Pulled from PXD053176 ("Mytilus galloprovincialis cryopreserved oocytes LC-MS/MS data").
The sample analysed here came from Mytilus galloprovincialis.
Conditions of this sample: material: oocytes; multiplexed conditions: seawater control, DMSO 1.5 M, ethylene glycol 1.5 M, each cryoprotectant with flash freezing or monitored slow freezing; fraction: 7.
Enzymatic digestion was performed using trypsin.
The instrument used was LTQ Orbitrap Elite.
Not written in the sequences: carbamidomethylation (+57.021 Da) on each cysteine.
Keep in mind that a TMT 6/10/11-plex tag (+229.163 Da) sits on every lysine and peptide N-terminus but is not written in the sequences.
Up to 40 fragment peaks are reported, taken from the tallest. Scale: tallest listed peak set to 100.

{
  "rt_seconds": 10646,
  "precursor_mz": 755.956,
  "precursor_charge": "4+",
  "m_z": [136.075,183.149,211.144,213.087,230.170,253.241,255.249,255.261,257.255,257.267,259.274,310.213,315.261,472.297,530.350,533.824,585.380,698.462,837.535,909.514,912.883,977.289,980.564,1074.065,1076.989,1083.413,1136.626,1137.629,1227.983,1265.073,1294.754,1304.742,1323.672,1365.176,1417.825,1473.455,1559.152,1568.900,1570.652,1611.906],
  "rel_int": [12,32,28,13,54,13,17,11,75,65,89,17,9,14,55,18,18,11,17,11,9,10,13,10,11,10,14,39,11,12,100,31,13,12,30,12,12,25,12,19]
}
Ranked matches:
1. IEIIRPDLDPIVLAGDIVYRPGK (0.90)
Elemental formula: C134[13C]8H236N32[15N]2O37; Backbone bonds with an ion: 9 of 22; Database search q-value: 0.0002; Taxon: Mytilus galloprovincialis; Precursor neutral mass: 3019.795 Da; Order not fixed by the main ion series: I1-E2, R5-D7, L8-D9, P10-V12, A14-D16, I17-R20, P21-K23
Peak identities: 136.08 Y immonium, 230.17 intact tag, 310.21 internal-PIV, 315.26 a1, 472.30 b2, 530.35 y3, 533.82 b7^2, 585.38 b3, 698.46 b4, 837.54 b5-17, 980.56 b16^2, 1294.75 b9, 1304.74 y10, 1417.83 y11